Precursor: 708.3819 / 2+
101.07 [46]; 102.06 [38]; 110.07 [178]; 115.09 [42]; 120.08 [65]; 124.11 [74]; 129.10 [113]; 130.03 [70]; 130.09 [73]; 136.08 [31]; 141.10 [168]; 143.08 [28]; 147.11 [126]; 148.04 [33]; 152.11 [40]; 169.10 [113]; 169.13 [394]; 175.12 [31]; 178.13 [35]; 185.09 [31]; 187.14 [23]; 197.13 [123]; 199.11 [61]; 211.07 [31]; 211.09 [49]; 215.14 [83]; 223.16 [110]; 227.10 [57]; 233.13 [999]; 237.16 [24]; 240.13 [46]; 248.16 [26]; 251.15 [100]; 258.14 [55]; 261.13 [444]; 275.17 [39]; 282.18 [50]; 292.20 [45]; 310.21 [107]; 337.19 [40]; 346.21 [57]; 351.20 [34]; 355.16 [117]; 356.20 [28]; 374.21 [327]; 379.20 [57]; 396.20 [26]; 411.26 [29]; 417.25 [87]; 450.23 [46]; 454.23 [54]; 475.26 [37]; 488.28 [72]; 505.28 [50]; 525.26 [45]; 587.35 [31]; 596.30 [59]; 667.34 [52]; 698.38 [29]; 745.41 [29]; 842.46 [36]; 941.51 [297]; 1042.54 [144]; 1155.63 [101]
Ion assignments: {"y1 +K": 147.11, "y2 +Q": 275.17, "y3 +A": 346.21, "y4 +A": 417.25, "y5 +A": 488.28, "y6 +V": 587.35, "y9 +PEQ": 941.51, "y11 +LT": 1155.63, "b2 +M[Oxidation]I": 261.13, "b3 +L": 374.21, "b4 +T": 475.26, "y1-H2O": 129.10, "y1-NH3": 130.09, "y2-NH3": 258.14, "b2-CH4SO": 197.13, "b3-CH4SO": 310.21, "b3-H2O": 356.20, "b4-CH4SO": 411.26, "a2": 233.13, "internal AA-CO": 115.09, "internal AA": 143.08, "internal LT-CO": 187.14, "internal TP": 199.11, "internal LT": 215.14, "internal PE": 227.10, "internal PEQ": 355.16, "internal PEQV": 454.23, "internal PEQVA": 525.26, "imm(Q)": 101.07, "imm(E)": 102.06}
Putative IDs:
1. M[Oxidation]ILTPEQVAAAQK, probability 0.99
Modified residues: oxidation on M1 | Chemical formula: C61H106N16O20S | Monoisotopic mass: 1414.7490 Da | Precursor error: +0.2 ppm | Intensity explained: 61% | Bond coverage: 9 of 12 | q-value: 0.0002 | Protein's organism: Cupriavidus necator

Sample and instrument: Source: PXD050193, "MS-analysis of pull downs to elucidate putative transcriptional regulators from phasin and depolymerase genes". The material is from Cupriavidus necator H16. Experimental condition: strain: Re2058/pCB113 (derived from H16); material: promoter pull-down eluate from crude protein extract; medium: mineral salts medium with canola oil and urea; treatment: promoter DNA pull-down. Cleaved with trypsin. Acquisition was done on Q Exactive HF. Fragment m/z values are singly charged equivalents where a charge could be assigned, and as recorded otherwise.